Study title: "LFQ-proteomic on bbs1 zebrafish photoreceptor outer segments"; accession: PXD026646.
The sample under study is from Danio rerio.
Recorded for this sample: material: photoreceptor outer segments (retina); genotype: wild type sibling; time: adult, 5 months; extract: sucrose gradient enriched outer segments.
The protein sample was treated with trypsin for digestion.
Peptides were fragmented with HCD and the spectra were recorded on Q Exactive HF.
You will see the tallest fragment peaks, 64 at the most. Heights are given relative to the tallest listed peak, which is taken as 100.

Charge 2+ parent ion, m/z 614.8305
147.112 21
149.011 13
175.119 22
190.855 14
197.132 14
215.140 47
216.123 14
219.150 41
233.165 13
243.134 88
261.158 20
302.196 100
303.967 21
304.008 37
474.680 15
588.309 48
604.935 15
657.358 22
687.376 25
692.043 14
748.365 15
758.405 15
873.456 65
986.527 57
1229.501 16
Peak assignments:
- 147.112: y_1
- 215.140: a_2
- 243.134: b_2
- 261.158: y_2
- 588.309: y_6
- 687.376: y_7
- 758.405: y_8
- 873.456: y_9
- 986.527: y_10
What it could be:
#1 LEIDAVANAANK	0.99
Monoisotopic mass: 1227.6459 Da
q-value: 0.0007
Protein match: ADP-ribose glycohydrolase MACROD1 (macrod1, F6PBM1)
Organism: Danio rerio
Measured neutral mass: 1227.646 Da